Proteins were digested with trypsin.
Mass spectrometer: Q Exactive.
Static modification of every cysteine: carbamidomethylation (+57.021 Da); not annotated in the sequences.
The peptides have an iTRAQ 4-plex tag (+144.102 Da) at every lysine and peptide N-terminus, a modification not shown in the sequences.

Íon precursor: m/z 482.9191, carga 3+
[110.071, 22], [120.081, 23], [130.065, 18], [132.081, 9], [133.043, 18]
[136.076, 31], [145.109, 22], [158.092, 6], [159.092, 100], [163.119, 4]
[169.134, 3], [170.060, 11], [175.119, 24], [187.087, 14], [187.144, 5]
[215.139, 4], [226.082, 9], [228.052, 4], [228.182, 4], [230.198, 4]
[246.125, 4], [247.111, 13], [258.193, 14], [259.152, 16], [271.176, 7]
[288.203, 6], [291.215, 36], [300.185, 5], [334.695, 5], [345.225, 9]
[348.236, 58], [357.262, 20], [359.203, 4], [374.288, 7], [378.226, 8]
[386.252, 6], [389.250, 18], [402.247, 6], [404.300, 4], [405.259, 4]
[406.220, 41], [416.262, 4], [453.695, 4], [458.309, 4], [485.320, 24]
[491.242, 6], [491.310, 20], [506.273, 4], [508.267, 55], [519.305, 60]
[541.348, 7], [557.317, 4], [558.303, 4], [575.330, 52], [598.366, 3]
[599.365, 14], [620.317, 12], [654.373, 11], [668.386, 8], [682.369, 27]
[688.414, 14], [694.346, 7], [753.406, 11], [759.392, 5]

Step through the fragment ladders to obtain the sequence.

The precursor ion at m/z 482.9191 carries charge 3+, so its neutral mass is 1445.735 Da.

y fragments, read from the C-terminus, starting with one water and one proton (19.018):
y1 291.215: +272.197 = K(+144.10)
y2 348.236: +57.021 = G
y3 508.267: +160.031 = C(+57.02)
y4 694.346: +186.079 = W
Subtract the last y ion from the whole peptide (MH+): 752.40 = an unread stretch

The b series is read from the N-terminus and starts from a proton (1.007):
b1 259.152: +258.145 = N with the terminal +144.10
b2 406.220: +147.068 = F
b3 519.305: +113.085 = L/I
b4 682.369: +163.064 = Y
b5 753.406: +71.037 = A

The peptide that matches is NFLYAWCGK, with a calculated mass of 1445.737 Da. Caveat: nothing in these steps tells L from I.

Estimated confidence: near certain
Interpreted peaks: {"immonium F": 120.081, "immonium C(cam)": 133.043, "immonium Y": 136.076, "whole tag": 145.109, "immonium W": 159.092, "y3-NH3++": 246.125, "b1": 259.152, "y1": 291.215, "y2": 348.236, "a2": 378.226, "b2": 406.220, "y3-NH3": 491.242, "a3": 491.310, "y3": 508.267, "b3": 519.305, "a4": 654.373, "b4": 682.369, "y4": 694.346, "b5": 753.406}